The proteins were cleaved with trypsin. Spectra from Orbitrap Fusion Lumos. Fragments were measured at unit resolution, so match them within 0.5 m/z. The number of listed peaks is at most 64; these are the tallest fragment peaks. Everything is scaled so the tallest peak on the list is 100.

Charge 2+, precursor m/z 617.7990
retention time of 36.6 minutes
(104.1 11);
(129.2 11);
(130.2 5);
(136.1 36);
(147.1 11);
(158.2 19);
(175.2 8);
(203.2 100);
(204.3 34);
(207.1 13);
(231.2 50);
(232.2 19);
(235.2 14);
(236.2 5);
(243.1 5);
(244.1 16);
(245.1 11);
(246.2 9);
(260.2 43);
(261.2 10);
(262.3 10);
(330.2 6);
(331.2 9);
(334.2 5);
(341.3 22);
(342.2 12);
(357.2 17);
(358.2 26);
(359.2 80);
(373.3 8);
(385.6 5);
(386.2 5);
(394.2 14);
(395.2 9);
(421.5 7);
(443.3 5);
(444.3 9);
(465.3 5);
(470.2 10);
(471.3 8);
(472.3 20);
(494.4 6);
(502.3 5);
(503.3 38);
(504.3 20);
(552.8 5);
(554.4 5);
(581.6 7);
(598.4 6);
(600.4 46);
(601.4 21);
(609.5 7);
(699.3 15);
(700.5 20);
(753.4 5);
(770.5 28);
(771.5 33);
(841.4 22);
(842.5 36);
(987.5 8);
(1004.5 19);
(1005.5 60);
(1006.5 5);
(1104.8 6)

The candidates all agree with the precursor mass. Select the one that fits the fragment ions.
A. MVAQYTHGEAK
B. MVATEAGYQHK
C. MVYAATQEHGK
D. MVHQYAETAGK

(C)
Counting the matched b and y ions gives 5 for A, 4 for B, 15 for C and 6 for D.

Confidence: 0.99
Peak annotations:
147.1: y1
341.3: y3
470.2: y4
598.4: y5
699.3: y6
770.5: y7
841.4: y8
421.5: y8++
1004.5: y9
231.2: b2
394.2: b3
465.3: b4
129.2: y1-H2O
753.4: y7-NH3
987.5: y9-NH3
203.2: a2
136.1: immonium Y